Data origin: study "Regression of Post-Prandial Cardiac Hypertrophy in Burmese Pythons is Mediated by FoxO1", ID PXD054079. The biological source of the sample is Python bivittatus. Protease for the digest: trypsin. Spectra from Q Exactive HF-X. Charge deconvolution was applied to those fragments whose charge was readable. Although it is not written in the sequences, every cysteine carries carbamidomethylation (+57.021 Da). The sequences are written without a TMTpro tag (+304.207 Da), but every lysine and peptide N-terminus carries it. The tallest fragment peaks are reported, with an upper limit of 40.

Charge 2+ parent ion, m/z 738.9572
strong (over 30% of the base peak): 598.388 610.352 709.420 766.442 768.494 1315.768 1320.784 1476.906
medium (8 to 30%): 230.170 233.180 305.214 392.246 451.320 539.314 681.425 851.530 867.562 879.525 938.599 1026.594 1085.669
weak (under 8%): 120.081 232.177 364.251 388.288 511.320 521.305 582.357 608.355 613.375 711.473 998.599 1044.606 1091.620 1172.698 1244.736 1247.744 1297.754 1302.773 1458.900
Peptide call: SFAVGIFK
Est. probability: 99%
Modifications: only the fixed ones | Molecular formula: C59[13C]14H115N11[15N]4O16 | Error: +0.1 ppm | Backbone bonds with an ion: 7 of 7 | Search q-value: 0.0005 | Protein: Very long-chain specific acyl-CoA dehydrogenase, mitochondrial (ACADVL, A0A9F2RBI8) | Location: 86-93 | Taxon: Python bivittatus | Measured neutral mass: 1475.900 Da
Fragment matches:
451.320,y1
598.388,y2
711.473,y3
768.494,y4
867.562,y5
938.599,y6
1085.669,y7
392.246,b1
539.314,b2
610.352,b3
709.420,b4
766.442,b5
879.525,b6
1026.594,b7
521.305,b2-H2O
364.251,a1
511.320,a2
582.357,a3
681.425,a4
851.530,a6
998.599,a7
1476.906,precursor
120.081,Imm-F
305.214,tag ion